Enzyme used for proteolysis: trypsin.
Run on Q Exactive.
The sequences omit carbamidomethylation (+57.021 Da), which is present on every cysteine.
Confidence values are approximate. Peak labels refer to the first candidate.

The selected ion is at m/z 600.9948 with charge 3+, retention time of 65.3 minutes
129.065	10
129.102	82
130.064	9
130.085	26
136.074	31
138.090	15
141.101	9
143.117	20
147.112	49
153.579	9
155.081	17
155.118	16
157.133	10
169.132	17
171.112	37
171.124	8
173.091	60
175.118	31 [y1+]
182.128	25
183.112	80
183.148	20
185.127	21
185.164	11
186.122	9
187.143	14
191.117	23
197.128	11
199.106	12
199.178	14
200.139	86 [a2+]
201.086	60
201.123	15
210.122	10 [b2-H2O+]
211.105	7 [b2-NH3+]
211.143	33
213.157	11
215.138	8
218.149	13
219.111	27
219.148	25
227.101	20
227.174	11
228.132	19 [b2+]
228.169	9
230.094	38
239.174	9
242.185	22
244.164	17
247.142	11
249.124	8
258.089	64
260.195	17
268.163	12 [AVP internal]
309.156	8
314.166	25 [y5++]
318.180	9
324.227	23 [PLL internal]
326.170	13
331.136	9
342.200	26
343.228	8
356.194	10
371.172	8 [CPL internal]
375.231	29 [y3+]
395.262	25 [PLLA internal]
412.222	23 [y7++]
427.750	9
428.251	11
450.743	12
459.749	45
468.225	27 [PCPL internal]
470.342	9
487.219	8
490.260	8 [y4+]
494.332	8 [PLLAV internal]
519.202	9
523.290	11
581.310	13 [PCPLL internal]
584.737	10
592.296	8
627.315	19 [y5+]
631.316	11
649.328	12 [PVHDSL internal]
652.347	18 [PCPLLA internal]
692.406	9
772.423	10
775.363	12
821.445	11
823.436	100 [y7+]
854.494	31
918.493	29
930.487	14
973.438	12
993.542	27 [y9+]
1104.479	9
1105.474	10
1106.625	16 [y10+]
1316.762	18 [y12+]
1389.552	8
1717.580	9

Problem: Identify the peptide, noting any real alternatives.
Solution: QVPCPLLAVPVHDSLR
Est. probability: 0.99

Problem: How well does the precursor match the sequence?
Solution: m/z (calc) = 600.9978; error = -5.0 ppm.

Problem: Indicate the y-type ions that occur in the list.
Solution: y1, y3, y4, y5, y7, y9, y10 and y12.